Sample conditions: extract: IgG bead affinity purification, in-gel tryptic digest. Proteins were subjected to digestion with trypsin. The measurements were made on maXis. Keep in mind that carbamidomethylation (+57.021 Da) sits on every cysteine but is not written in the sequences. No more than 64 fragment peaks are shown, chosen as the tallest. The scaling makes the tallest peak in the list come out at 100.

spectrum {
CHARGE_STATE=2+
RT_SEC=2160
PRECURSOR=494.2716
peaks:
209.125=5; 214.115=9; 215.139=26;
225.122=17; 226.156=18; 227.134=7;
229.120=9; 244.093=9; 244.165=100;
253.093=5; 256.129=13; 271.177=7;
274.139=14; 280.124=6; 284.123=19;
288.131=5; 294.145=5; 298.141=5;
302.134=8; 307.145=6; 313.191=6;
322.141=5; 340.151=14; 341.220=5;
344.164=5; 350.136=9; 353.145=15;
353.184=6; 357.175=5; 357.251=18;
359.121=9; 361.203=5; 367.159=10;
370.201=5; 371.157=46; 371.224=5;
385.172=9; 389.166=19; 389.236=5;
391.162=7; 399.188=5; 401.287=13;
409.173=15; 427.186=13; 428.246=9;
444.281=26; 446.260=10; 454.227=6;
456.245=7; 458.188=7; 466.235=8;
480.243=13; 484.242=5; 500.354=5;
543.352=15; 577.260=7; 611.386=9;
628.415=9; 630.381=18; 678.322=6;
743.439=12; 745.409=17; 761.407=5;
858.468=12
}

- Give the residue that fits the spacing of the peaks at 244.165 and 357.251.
  gap=113.086; residue=leucine or isoleucine (L/I); residue mass=113.084

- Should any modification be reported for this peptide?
  None.

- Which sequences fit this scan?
  ELDSVSLPK, near certain

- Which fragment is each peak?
  244.17 y2; 357.25 y3; 444.28 y4; 543.35 y5; 630.38 y6; 745.41 y7; 226.16 y2-H2O; 225.12 b2-H2O; 340.15 b3-H2O; 427.19 b4-H2O; 215.14 a2; 256.13 SVS-H2O internal; 274.14 SVS internal; 284.12 DSV-H2O internal; 302.13 DSV internal; 389.17 DSVS internal

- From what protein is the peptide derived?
  DEAD-box ATP-dependent RNA helicase 30 (RH30, Q8W4R3), residues 108 to 116; it is shared, with other genes numbering 2.

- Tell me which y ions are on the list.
  y2, y3, y4, y5, y6 and y7.